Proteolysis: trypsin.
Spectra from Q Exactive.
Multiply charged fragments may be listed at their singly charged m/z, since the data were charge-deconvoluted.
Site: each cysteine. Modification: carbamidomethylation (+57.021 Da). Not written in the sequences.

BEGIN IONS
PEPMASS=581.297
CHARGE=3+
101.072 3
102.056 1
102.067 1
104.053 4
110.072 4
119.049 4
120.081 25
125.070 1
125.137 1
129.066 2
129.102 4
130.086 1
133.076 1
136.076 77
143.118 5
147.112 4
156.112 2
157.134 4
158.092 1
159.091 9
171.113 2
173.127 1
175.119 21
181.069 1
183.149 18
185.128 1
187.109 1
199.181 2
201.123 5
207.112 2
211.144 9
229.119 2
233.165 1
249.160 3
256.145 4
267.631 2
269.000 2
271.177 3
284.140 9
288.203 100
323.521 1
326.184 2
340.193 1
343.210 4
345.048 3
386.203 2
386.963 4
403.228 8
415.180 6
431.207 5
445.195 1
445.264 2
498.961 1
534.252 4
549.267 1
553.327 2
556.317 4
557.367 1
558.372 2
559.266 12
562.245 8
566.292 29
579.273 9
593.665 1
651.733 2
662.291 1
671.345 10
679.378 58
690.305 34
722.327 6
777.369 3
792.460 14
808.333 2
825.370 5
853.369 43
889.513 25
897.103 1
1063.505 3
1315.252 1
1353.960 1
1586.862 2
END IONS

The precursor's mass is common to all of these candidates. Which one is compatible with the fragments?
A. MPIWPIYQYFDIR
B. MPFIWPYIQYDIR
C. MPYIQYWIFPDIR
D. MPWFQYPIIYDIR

MPWFQYPIIYDIR, choice D. Matched fragment ions of the b and y series: 3 for A, 4 for B, 3 for C and 14 for D.

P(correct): 0.99
Explained peaks: 175.119 y(1), 288.203 y(2), 403.228 y(3), 566.292 y(4), 679.378 y(5), 340.193 y(5)^2, 792.460 y(6), 889.513 y(7), 445.264 y(7)^2, 415.180 b(3), 562.245 b(4), 690.305 b(5), 853.369 b(6), 1063.505 b(8), 158.092 y(1)-NH3, 271.177 y(2)-NH3, 386.203 y(3)-NH3, 549.267 y(4)-NH3, 534.252 a(4), 825.370 a(6), 183.149 int PI-CO, 201.123 int DI-CO, 211.144 int PI, 229.119 int DI, 256.145 int PW-CO, 284.140 int PW, 431.207 int PWF, 559.266 int PWFQ, 722.327 int PWFQY, 101.072 imm(Q), 104.053 imm(M), 120.081 imm(F), 136.076 imm(Y), 159.091 imm(W)